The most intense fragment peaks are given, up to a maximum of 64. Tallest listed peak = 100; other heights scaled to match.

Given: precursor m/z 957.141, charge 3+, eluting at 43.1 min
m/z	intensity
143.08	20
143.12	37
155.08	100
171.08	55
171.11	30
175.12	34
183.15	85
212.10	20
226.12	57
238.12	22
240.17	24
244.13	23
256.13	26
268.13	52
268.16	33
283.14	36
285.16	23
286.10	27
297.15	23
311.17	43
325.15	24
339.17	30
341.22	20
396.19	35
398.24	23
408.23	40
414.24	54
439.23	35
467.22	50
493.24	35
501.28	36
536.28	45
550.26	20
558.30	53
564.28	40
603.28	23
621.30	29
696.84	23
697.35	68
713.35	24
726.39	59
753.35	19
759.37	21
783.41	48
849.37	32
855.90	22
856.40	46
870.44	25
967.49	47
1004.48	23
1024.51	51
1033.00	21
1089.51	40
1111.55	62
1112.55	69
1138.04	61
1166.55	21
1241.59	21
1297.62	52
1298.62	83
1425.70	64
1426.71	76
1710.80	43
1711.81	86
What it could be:
* GLTGPIGPP(ox)GPAGAP(ox)GDKGESGPSGPAGPTGAR (very low, 35%)
Neutral mass: 2868.401 Da
Explained peaks: {"143.12": "a2", "171.11": "b2", "175.12": "y1", "226.12": "int GPA", "238.12": "int TGP-18", "256.13": "int TGP", "268.13": "int GPP(ox)", "268.16": "int GPI", "283.14": "int GPAG", "286.10": "int P(ox)GD", "297.15": "int PAGA", "311.17": "b4-18", "325.15": "int GPP(ox)G", "339.17": "int P(ox)GPA", "396.19": "int P(ox)GPAG", "408.23": "b5-18", "467.22": "int P(ox)GPAGA", "493.24": "int PP(ox)GPAG", "501.28": "y5", "558.30": "y6", "713.35": "y16^2", "726.39": "y8", "783.41": "y9", "855.90": "y19^2", "856.40": "y19^2+i", "870.44": "y10", "967.49": "y11", "1024.51": "y12", "1111.55": "y13", "1112.55": "y13+i", "1297.62": "y15", "1425.70": "y16", "1426.71": "y16+i", "1710.80": "y19", "1711.81": "y19+i"}

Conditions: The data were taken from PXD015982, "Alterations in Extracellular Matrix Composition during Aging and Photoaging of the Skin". The sample was sourced from Homo sapiens. Enzyme: trypsin. What were the spectra measured on? LTQ Orbitrap Velos.